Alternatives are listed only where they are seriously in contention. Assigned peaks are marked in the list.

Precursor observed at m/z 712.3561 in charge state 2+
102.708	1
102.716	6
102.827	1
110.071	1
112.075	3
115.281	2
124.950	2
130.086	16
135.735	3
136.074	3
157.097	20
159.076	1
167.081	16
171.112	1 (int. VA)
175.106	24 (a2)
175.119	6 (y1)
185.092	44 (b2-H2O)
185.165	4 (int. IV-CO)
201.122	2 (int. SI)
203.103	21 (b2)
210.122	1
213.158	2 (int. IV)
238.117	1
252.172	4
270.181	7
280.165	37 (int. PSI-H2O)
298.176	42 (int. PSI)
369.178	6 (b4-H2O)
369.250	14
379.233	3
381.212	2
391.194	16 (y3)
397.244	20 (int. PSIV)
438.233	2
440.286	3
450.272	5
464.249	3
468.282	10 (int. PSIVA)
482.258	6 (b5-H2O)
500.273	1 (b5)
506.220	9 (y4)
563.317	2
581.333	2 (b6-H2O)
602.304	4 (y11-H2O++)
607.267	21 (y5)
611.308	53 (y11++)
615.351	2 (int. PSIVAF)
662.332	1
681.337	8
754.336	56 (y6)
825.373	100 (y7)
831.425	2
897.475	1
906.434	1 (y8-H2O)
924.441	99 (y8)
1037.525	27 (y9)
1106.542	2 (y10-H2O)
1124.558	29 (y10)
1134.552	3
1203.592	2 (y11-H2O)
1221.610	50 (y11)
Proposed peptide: TTPSIVAFTDSER
How sure: firm
Molecular formula: C61H98N16O23 | Calculated monoisotopic mass: 1422.6991 Da | Explained intensity: 84% | Cleavages seen: 10 of 12 | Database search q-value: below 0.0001 | Neutral mass: 1422.698 Da

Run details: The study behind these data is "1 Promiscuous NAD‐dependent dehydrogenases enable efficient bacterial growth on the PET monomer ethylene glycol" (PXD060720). The specimen is from Paracoccus denitrificans SD1. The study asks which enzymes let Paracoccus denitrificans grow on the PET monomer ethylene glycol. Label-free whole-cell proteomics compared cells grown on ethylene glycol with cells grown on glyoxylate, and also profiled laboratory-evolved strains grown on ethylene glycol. The sample: material: cells. Enzymatic digestion was performed using trypsin. Acquisition: HCD on Orbitrap Exploris 480.